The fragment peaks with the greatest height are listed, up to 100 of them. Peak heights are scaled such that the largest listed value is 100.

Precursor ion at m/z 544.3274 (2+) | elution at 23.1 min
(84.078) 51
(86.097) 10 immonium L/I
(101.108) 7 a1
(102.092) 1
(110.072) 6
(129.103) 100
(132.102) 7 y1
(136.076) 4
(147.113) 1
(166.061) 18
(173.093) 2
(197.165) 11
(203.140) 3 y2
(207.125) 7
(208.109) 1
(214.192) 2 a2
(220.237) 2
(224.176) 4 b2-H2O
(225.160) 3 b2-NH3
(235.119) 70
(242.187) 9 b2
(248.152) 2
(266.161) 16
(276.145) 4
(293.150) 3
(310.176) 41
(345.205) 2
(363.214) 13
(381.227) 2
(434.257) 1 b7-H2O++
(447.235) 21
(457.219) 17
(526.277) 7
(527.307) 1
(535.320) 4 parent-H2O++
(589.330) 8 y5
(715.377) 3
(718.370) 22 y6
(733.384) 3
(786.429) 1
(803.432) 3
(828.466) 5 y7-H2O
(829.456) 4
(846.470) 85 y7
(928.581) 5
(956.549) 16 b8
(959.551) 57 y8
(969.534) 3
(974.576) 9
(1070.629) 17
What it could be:
- KLKERETAL (confidence 99%)
Mods: none; Molecular formula: C47H86N14O15; Bond coverage: 6 of 8; From protein: Merlin (NF2, P35240); Protein positions: 550-558; Protein's organism: Homo sapiens; Measured neutral mass: 1086.640 Da; Order not fixed by the main ion series: R5-T7

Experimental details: This sample is of Homo sapiens origin. A protease was not used on the sample before the peptides were measured. Measured on orbitrap.